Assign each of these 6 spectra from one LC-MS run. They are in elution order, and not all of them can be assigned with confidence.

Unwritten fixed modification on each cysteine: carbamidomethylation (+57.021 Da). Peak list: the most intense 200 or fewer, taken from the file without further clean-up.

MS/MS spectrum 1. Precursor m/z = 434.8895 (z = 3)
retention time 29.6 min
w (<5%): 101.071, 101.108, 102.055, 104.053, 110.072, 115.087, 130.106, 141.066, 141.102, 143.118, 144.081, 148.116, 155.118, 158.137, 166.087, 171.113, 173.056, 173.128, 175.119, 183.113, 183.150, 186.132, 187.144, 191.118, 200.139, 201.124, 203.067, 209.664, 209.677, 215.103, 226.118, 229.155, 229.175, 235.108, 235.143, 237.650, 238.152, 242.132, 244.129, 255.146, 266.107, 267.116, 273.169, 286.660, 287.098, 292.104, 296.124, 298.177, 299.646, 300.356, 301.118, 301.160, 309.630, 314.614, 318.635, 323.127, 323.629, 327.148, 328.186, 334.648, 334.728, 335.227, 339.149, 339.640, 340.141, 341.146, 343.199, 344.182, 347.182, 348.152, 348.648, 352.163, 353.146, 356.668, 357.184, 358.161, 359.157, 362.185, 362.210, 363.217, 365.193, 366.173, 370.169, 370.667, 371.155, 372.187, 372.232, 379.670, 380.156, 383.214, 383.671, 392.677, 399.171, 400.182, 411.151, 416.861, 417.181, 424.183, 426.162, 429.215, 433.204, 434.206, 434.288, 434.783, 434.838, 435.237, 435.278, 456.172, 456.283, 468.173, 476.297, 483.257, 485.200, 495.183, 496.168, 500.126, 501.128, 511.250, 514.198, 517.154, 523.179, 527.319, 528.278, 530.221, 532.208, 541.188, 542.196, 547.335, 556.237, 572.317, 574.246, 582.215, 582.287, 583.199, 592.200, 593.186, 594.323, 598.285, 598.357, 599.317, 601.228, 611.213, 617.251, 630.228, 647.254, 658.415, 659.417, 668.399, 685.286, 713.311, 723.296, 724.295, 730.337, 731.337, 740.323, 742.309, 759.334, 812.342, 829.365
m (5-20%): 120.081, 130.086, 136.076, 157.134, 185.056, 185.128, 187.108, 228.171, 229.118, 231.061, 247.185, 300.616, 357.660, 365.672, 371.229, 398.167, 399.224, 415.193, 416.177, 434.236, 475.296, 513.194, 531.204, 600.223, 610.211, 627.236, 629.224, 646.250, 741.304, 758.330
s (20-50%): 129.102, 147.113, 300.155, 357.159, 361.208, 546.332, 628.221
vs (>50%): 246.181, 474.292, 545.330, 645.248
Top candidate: DDKGN(deam)NIALDVK (medium); DDKGNN(deam)IALDVK (very low)
The doubt is over which residue is modified.
Source protein: Co-chaperonin GroES (groES, Q0KDR8)
What each peak is (top candidate): 147.113 = y1+, 246.181 = y2+, 361.208 = y3+, 474.292 = y4+, 237.650 = y4++, 545.330 = y5+, 273.169 = y5++, 658.415 = y6+, 594.323 = y11++, 231.061 = b2+, 359.157 = b3+, 416.177 = b4+, 531.204 = b5+, 266.107 = b5++, 645.248 = b6+, 323.127 = b6++, 758.330 = b7+, 379.670 = b7++, 829.365 = b8+, 129.102 = y1-H2O+, 130.086 = y1-NH3+, 228.171 = y2-H2O+, 229.155 = y2-NH3+, 343.199 = y3-H2O+, 344.182 = y3-NH3+, 456.283 = y4-H2O+, 527.319 = y5-H2O+, 341.146 = b3-H2O+, 398.167 = b4-H2O+, 513.194 = b5-H2O+, 627.236 = b6-H2O+, 628.221 = b6-NH3+, 314.614 = b6-NH3++, 740.323 = b7-H2O+, 741.304 = b7-NH3+, 371.155 = b7-NH3++, 812.342 = b8-NH3+, 203.067 = a2+, 617.251 = a6+, 730.337 = a7+, 429.215 = parent-NH3+++, 157.134 = internal IA-CO, 173.056 = internal GN(deam), 185.128 = internal IA, 187.108 = internal DV-CO, 201.124 = internal LD-CO, 215.103 = internal DV, 229.118 = internal LD, 244.129 = internal DK, 287.098 = internal GN(deam)N, 300.155 = internal ALD, 328.186 = internal LDV, 399.224 = internal ALDV, 400.182 = internal GN(deam)NI, 415.193 = internal KGN(deam)N, 101.108 = immonium K, 130.106 = y1-H2O+ isotope, 148.116 = y1+ isotope, 158.137 = internal IA-CO isotope, 186.132 = internal IA isotope, 229.175 = y2-H2O+ isotope, 238.152 = y4++ isotope, 247.185 = y2+ isotope, 323.629 = b6++ isotope, 362.210 = y3+ isotope, 399.171 = b4-H2O+ isotope, 417.181 = b4+ isotope, 475.296 = y4+ isotope, 476.297 = y4+ 2nd isotope, 514.198 = b5-H2O+ isotope, 532.208 = b5+ isotope, 546.332 = y5+ isotope, 547.335 = y5+ 2nd isotope, 629.224 = b6-NH3+ isotope, 630.228 = b6-NH3+ 2nd isotope, 646.250 = b6+ isotope, 647.254 = b6+ 2nd isotope, 659.417 = y6+ isotope, 731.337 = a7+ isotope, 742.309 = b7-NH3+ isotope, 759.334 = b7+ isotope

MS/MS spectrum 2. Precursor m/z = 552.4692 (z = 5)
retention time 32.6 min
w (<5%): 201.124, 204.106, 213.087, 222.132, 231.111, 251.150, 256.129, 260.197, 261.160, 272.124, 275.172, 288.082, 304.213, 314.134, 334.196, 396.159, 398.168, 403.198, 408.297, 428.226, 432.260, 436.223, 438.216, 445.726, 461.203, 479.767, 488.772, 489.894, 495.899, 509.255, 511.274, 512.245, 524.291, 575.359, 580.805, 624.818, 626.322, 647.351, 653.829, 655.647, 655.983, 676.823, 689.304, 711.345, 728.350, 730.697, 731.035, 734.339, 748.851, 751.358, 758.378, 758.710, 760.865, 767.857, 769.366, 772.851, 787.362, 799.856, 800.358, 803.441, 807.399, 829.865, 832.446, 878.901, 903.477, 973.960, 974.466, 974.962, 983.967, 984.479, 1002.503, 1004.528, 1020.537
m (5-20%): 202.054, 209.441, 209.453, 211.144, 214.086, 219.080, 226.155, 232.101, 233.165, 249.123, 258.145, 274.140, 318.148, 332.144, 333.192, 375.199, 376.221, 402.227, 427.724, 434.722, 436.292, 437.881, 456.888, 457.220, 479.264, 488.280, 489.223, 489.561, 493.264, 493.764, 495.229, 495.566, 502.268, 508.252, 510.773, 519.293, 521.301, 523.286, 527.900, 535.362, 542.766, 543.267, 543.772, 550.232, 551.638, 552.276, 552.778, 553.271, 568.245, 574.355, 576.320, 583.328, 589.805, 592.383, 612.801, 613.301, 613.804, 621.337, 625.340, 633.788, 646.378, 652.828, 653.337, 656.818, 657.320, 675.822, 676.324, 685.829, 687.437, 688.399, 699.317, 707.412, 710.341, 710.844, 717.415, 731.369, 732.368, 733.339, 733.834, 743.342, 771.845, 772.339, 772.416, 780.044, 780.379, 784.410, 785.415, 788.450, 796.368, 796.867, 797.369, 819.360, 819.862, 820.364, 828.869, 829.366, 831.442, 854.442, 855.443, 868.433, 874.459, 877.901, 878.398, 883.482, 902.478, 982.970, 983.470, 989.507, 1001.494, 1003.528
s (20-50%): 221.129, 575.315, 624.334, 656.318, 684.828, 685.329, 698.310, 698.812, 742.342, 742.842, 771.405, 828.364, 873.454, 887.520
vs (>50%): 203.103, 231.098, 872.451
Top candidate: TATFM(diox)PKPVVGDNGSGM(ox)HVHQSVWK (very low)
What each peak is: 333.192 = y2+, 432.260 = y3+, 519.293 = y4+, 647.351 = y5+, 784.410 = y6+, 883.482 = y7+, 1020.537 = y8+, 510.773 = y8++, 612.801 = y10++, 656.318 = y11++, 437.881 = y11+++, 684.828 = y12++, 456.888 = y12+++, 780.044 = y21+++, 274.140 = b3+, 796.368 = b16++, 502.268 = y4-NH3+, 580.805 = y10-CH4SO++, 652.828 = y12-CH4SO++, 675.822 = y12-H2O++, 733.339 = y13-NH3++, 819.360 = y15-NH3++, 256.129 = b3-H2O+, 403.198 = b4-H2O+, 334.196 = y2+ isotope, 438.216 = y11+++ isotope, 457.220 = y12+++ isotope, 511.274 = y8++ isotope, 613.301 = y10++ isotope, 613.804 = y10++ 2nd isotope, 656.818 = y11++ isotope, 657.320 = y11++ 2nd isotope, 676.324 = y12-H2O++ isotope, 676.823 = y12-H2O++ 2nd isotope, 685.329 = y12++ isotope, 685.829 = y12++ 2nd isotope, 733.834 = y13-NH3++ isotope, 734.339 = y13-NH3++ 2nd isotope, 780.379 = y21+++ isotope, 785.415 = y6+ isotope, 796.867 = b16++ isotope, 797.369 = b16++ 2nd isotope, 819.862 = y15-NH3++ isotope, 820.364 = y15-NH3++ 2nd isotope

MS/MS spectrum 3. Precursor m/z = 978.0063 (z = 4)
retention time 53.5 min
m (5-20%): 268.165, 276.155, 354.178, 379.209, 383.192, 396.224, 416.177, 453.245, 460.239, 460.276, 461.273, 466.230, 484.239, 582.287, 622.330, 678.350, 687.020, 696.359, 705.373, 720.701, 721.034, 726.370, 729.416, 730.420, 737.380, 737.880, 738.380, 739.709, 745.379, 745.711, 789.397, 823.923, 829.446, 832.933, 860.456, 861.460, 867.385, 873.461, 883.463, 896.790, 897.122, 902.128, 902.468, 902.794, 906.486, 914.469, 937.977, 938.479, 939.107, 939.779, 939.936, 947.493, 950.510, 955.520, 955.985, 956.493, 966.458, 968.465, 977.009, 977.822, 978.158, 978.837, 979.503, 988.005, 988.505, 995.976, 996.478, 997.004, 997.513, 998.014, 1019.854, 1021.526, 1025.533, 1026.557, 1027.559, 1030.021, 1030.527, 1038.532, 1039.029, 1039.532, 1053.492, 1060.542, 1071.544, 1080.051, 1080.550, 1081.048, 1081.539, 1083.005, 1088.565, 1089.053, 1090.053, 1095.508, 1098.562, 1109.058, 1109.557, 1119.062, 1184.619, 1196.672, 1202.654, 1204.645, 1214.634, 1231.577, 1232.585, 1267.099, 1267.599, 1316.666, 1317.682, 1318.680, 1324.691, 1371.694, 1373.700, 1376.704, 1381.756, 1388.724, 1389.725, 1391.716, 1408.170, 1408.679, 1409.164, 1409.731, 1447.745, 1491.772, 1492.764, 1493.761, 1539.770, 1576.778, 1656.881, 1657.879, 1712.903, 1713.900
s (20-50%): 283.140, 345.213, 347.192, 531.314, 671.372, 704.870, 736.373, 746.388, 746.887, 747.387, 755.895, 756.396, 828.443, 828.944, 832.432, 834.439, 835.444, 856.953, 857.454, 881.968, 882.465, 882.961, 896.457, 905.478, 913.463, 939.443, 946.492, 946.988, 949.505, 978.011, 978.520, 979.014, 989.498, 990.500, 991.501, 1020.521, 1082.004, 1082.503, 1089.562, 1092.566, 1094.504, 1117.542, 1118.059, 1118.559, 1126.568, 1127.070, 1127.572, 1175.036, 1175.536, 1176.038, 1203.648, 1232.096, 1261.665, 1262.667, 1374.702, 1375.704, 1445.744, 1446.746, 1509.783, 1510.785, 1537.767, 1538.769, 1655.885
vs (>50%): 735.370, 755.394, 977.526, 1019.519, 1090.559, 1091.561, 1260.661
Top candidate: QLHAATPGHPELGVTPGVETTTGPLGQGLANAVGM(ox)ALAEK via the M+2 peak (high)
Cleavages seen: 25 of 39; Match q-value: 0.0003; Source protein: Transketolase, chromosomal (cbbTC, P21725); Order taken from the database: Q1-H3, A4-T6, P7-H9, P10-V14, P16-G17, P24-L25, E39-K40
What each peak is: 276.155 = y2+, 347.192 = y3+, 460.276 = y4+, 531.314 = y5+, 678.350 = y6+, 735.370 = y7+, 834.439 = y8+, 905.478 = y9+, 453.245 = y9++, 1019.519 = y10+, 1090.559 = y11+, 1203.648 = y12+, 1260.661 = y13+, 1388.724 = y14+, 1445.744 = y15+, 1655.885 = y17+, 828.443 = y17++, 1712.903 = y18+, 856.953 = y18++, 882.961 = y37++++, 379.209 = b3+, 622.330 = b6+, 913.463 = b9+, 704.870 = b14++, 1509.783 = b15+, 755.394 = b15++, 832.432 = b17++, 881.968 = b18++, 946.492 = b19++, 997.004 = b20++, 1126.568 = b23++, 902.128 = b28+++, 671.372 = y7-CH4SO+, 955.520 = y10-CH4SO+, 1026.557 = y11-CH4SO+, 1371.694 = y14-NH3+, 1391.716 = b14-NH3+, 696.359 = b14-NH3++, 1491.772 = b15-H2O+, 1492.764 = b15-NH3+, 746.388 = b15-H2O++, 746.887 = b15-NH3++, 823.923 = b17-NH3++, 937.977 = b19-NH3++, 988.005 = b20-H2O++, 1038.532 = b21-H2O++, 1089.053 = b22-H2O++, 1118.059 = b23-NH3++, 268.165 = internal GPL, 383.192 = internal PGVE, 396.224 = internal PLGQ, 484.239 = internal PGVET, 705.373 = b14++ isotope, 736.373 = y7+ isotope, 737.380 = y7+ 2nd isotope, 738.380 = y7+ 3rd isotope, 747.387 = b15-NH3++ isotope, 755.895 = b15++ isotope, 756.396 = b15++ 2nd isotope, 828.944 = y17++ isotope, 829.446 = y17++ 2nd isotope, 832.933 = b17++ isotope, 835.444 = y8+ isotope, 857.454 = y18++ isotope, 882.465 = b18++ isotope, 902.468 = b28+++ isotope, 906.486 = y9+ isotope, 914.469 = b9+ isotope, 938.479 = b19-NH3++ isotope, 946.988 = b19++ isotope, 947.493 = b19++ 2nd isotope, 988.505 = b20-H2O++ isotope, 997.513 = b20++ isotope, 998.014 = b20++ 2nd isotope, 1020.521 = y10+ isotope, 1021.526 = y10+ 2nd isotope, 1027.559 = y11-CH4SO+ isotope, 1039.029 = b21-H2O++ isotope, 1039.532 = b21-H2O++ 2nd isotope, 1089.562 = b22-H2O++ isotope, 1091.561 = y11+ isotope, 1092.566 = y11+ 2nd isotope, 1118.559 = b23-NH3++ isotope, 1119.062 = b23-NH3++ 2nd isotope, 1127.070 = b23++ isotope, 1127.572 = b23++ 2nd isotope, 1204.645 = y12+ isotope, 1261.665 = y13+ isotope, 1262.667 = y13+ 2nd isotope, 1389.725 = y14+ isotope, 1446.746 = y15+ isotope, 1447.745 = y15+ 2nd isotope, 1493.761 = b15-NH3+ isotope, 1510.785 = b15+ isotope, 1656.881 = y17+ isotope, 1657.879 = y17+ 2nd isotope, 1713.900 = y18+ isotope

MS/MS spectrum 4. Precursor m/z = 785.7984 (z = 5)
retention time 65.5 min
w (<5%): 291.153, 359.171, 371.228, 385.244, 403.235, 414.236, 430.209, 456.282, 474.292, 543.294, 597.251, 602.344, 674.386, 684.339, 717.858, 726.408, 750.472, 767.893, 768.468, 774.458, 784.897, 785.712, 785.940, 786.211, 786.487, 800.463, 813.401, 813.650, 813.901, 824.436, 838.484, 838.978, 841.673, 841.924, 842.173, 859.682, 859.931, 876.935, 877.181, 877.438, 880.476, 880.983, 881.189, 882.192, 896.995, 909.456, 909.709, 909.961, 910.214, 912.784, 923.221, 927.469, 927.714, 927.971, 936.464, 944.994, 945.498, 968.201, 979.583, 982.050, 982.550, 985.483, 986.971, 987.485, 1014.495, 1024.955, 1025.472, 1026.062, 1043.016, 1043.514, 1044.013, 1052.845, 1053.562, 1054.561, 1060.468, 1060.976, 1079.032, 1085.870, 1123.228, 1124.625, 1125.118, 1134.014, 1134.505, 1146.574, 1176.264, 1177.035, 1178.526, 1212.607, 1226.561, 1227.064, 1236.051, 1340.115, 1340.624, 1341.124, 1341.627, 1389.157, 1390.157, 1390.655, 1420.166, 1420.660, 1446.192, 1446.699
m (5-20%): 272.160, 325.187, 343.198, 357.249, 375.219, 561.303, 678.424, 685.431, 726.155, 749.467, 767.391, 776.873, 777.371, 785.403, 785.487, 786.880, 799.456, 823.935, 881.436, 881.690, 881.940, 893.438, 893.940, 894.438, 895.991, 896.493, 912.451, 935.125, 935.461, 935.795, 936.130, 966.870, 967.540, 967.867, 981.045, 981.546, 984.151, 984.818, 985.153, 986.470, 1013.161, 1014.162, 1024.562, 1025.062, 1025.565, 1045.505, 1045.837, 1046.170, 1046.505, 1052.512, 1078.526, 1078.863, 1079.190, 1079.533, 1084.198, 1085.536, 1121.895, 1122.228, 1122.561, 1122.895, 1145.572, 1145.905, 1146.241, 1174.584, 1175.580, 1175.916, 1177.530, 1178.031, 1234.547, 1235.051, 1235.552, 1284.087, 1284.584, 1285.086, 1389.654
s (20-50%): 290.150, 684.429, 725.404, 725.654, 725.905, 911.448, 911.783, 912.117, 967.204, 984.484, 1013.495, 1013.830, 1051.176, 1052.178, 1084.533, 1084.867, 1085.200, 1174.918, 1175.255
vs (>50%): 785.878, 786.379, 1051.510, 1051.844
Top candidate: FAALSALVNSFAPGREHALADFYERFEDDPLVIDK via the M+1 peak (high)
Cleavages seen: 17 of 34; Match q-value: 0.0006; Source protein: Aminopeptidase N (pepN, Q0KCX9); Order taken from the database: F1-A3, P13-H17, A20-D21, F22-D28, P30-L31, V32-K35
What each peak is: 474.292 = y4+, 684.429 = y6+, 799.456 = y7+, 893.438 = y14++, 986.470 = y16++, 1043.016 = y17++, 1078.526 = y18++, 911.448 = y23+++, 935.125 = y24+++, 984.151 = y25+++, 1013.161 = y26+++, 1051.176 = y27+++, 1084.198 = y28+++, 1121.895 = y29+++, 1145.572 = y30+++, 1174.584 = y31+++, 290.150 = b3+, 403.235 = b4+, 561.303 = b6+, 674.386 = b7+, 456.282 = y4-H2O+, 543.294 = b6-H2O+, 272.160 = internal ALS, 343.198 = internal AALS, 371.228 = internal SALV, 385.244 = internal LSAL, 414.236 = internal LVNS, 291.153 = b3+ isotope, 685.431 = y6+ isotope, 800.463 = y7+ isotope, 893.940 = y14++ isotope, 894.438 = y14++ 2nd isotope, 911.783 = y23+++ isotope, 912.117 = y23+++ 2nd isotope, 912.451 = y23+++ 3rd isotope, 935.461 = y24+++ isotope, 935.795 = y24+++ 2nd isotope, 936.130 = y24+++ 3rd isotope, 984.484 = y25+++ isotope, 984.818 = y25+++ 2nd isotope, 985.153 = y25+++ 3rd isotope, 986.971 = y16++ isotope, 1013.495 = y26+++ isotope, 1013.830 = y26+++ 2nd isotope, 1014.162 = y26+++ 3rd isotope, 1043.514 = y17++ isotope, 1044.013 = y17++ 2nd isotope, 1051.510 = y27+++ isotope, 1051.844 = y27+++ 2nd isotope, 1052.178 = y27+++ 3rd isotope, 1079.032 = y18++ isotope, 1079.533 = y18++ 2nd isotope, 1084.533 = y28+++ isotope, 1084.867 = y28+++ 2nd isotope, 1085.200 = y28+++ 3rd isotope, 1122.228 = y29+++ isotope, 1122.561 = y29+++ 2nd isotope, 1122.895 = y29+++ 3rd isotope, 1145.905 = y30+++ isotope, 1146.241 = y30+++ 2nd isotope, 1146.574 = y30+++ 3rd isotope, 1174.918 = y31+++ isotope, 1175.255 = y31+++ 2nd isotope, 1175.580 = y31+++ 3rd isotope

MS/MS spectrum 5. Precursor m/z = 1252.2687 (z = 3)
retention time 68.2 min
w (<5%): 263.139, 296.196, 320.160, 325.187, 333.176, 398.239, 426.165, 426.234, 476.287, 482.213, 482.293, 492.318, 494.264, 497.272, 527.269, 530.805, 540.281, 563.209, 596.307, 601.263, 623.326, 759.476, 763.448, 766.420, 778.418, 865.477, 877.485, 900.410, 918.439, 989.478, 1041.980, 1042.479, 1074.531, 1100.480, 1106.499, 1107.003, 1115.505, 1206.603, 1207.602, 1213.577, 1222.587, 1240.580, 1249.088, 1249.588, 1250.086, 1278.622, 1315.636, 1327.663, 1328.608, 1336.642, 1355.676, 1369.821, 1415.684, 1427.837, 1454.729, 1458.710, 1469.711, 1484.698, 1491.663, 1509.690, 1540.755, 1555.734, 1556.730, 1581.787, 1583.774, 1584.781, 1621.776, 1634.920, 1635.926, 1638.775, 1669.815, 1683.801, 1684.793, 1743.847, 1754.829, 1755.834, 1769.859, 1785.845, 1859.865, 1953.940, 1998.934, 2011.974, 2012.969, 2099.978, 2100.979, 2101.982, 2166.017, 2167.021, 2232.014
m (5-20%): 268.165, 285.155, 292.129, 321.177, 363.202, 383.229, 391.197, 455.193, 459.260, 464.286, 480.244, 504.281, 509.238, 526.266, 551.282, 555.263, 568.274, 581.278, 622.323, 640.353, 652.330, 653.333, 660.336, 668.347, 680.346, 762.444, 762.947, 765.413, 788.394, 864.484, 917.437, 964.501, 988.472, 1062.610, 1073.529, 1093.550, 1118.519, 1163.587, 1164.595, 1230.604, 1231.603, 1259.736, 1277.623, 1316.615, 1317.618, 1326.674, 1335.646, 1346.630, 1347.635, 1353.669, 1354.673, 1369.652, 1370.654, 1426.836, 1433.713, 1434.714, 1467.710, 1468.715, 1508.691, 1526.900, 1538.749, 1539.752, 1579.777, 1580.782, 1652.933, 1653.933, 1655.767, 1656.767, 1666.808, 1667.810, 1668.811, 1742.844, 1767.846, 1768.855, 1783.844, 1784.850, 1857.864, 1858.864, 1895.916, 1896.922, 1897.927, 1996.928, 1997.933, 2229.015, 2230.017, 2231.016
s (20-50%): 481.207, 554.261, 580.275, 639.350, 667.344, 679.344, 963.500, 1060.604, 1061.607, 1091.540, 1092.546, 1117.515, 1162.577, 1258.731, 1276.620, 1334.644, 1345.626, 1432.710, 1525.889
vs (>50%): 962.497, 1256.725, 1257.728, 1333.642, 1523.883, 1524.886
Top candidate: AGYVYLPLNTAYQEAEIDYFVGNAEPSVVVCSSK via the M+1 peak (high)
Cleavages seen: 24 of 33; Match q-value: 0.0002; Order taken from the database: A1-Y3, P7-L8, N9-Y12, P26-S27, S32-K34
What each peak is: 321.177 = y3+, 481.207 = y4+, 580.275 = y5+, 679.344 = y6+, 778.418 = y7+, 962.497 = y9+, 1091.540 = y10+, 1162.577 = y11+, 1276.620 = y12+, 1333.642 = y13+, 1432.710 = y14+, 1579.777 = y15+, 1742.844 = y16+, 1857.864 = y17+, 2099.978 = y19+, 292.129 = b3+, 391.197 = b4+, 554.261 = b5+, 667.344 = b6+, 877.485 = b8+, 1326.674 = b12+, 1454.729 = b13+, 1583.774 = b14+, 1783.844 = b16+, 1896.922 = b17+, 2011.974 = b18+, 1073.529 = y10-H2O+, 1315.636 = y13-H2O+, 1316.615 = y13-NH3+, 1415.684 = y14-NH3+, 1953.940 = y18-NH3+, 1041.980 = y19-NH3++, 363.202 = a4+, 526.266 = a5+, 639.350 = a6+, 263.139 = internal YV, 320.160 = internal GYV, 325.187 = internal PLN, 383.229 = internal PSVV, 426.165 = internal DYF, 426.234 = internal PLNT, 482.293 = internal PSVVV, 497.272 = internal PLNTA, 660.336 = internal PLNTAY, 482.213 = y4+ isotope, 527.269 = a5+ isotope, 555.263 = b5+ isotope, 581.278 = y5+ isotope, 640.353 = a6+ isotope, 668.347 = b6+ isotope, 680.346 = y6+ isotope, 963.500 = y9+ isotope, 964.501 = y9+ 2nd isotope, 1042.479 = y19-NH3++ isotope, 1074.531 = y10-H2O+ isotope, 1092.546 = y10+ isotope, 1093.550 = y10+ 2nd isotope, 1163.587 = y11+ isotope, 1164.595 = y11+ 2nd isotope, 1277.623 = y12+ isotope, 1278.622 = y12+ 2nd isotope, 1317.618 = y13-NH3+ isotope, 1334.644 = y13+ isotope, 1335.646 = y13+ 2nd isotope, 1336.642 = y13+ 3rd isotope, 1433.713 = y14+ isotope, 1434.714 = y14+ 2nd isotope, 1580.782 = y15+ isotope, 1581.787 = y15+ 2nd isotope, 1584.781 = b14+ isotope, 1743.847 = y16+ isotope, 1784.850 = b16+ isotope, 1785.845 = b16+ 2nd isotope, 1858.864 = y17+ isotope, 1859.865 = y17+ 2nd isotope, 1897.927 = b17+ isotope, 2012.969 = b18+ isotope, 2100.979 = y19+ isotope, 2101.982 = y19+ 2nd isotope

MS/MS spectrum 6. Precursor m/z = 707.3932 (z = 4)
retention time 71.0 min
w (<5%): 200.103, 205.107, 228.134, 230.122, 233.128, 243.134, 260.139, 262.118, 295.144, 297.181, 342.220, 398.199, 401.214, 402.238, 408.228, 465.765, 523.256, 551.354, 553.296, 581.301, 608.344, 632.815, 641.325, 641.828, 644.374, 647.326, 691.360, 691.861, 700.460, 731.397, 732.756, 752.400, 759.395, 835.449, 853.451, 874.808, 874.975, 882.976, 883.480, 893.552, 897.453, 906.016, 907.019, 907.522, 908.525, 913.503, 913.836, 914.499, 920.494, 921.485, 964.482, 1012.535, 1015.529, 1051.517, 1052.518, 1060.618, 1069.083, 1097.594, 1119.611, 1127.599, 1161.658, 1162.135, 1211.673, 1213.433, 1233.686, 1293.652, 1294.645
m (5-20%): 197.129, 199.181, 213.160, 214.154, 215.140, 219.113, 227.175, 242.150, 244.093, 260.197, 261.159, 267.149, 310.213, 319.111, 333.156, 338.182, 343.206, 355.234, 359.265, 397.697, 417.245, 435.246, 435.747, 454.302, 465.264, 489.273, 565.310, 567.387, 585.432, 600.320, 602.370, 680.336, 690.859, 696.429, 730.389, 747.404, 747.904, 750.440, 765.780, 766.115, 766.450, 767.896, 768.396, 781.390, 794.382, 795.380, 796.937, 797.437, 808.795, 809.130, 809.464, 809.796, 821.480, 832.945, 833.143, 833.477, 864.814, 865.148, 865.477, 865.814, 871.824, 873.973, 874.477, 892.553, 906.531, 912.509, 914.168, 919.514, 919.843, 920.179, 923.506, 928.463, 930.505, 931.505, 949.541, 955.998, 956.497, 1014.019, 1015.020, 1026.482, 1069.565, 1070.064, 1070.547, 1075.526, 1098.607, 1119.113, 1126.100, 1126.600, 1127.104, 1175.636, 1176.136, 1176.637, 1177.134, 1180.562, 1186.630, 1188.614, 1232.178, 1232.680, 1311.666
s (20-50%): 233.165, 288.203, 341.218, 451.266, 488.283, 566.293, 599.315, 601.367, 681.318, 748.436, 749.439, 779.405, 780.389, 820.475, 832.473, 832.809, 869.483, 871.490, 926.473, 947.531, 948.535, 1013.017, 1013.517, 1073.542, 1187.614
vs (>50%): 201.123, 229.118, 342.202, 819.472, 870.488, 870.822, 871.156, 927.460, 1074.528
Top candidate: LVQLLEDTPREQAVATLQAFIAEIR via the M+2 peak (fairly high)
Cleavages seen: 17 of 24; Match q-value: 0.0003; Source protein: Tryptophan synthase alpha chain (trpA, Q0K8H7); Order taken from the database: L1-V2, D7-T8, P9-A13, I24-R25
What each peak is: 288.203 = y2+, 417.245 = y3+, 488.283 = y4+, 601.367 = y5+, 748.436 = y6+, 819.472 = y7+, 947.531 = y8+, 1060.618 = y9+, 1161.658 = y10+, 213.160 = b2+, 341.218 = b3+, 454.302 = b4+, 567.387 = b5+, 696.429 = b6+, 912.509 = b8+, 747.404 = b13++, 796.937 = b14++, 882.976 = b16++, 930.505 = y8-NH3+, 465.264 = y8-H2O++, 608.344 = y11-NH3++, 873.973 = b16-H2O++, 242.150 = internal AVA, 355.234 = internal QLL, 342.220 = b3+ isotope, 465.765 = y8-H2O++ isotope, 602.370 = y5+ isotope, 747.904 = b13++ isotope, 749.439 = y6+ isotope, 750.440 = y6+ 2nd isotope, 797.437 = b14++ isotope, 820.475 = y7+ isotope, 821.480 = y7+ 2nd isotope, 874.477 = b16-H2O++ isotope, 874.975 = b16-H2O++ 2nd isotope, 883.480 = b16++ isotope, 931.505 = y8-NH3+ isotope, 948.535 = y8+ isotope, 949.541 = y8+ 2nd isotope

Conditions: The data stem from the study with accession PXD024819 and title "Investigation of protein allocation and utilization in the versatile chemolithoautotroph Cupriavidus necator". Material from Cupriavidus necator H16 was analysed. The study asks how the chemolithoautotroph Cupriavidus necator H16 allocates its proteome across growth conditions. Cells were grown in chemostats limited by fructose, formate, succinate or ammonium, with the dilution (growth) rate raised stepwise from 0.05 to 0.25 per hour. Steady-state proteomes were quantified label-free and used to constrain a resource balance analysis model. Sample conditions: strain: H16 (DSM 428); genome: GCA_000009285.2; material: whole cells; setting: chemostat steady state; medium: minimal medium, ammonium limitation (fructose carbon source); dilution rate: 0.20 per hour. Enzymatic digestion was performed using trypsin. Instrument used: Q Exactive HF. Fragmentation used: HCD.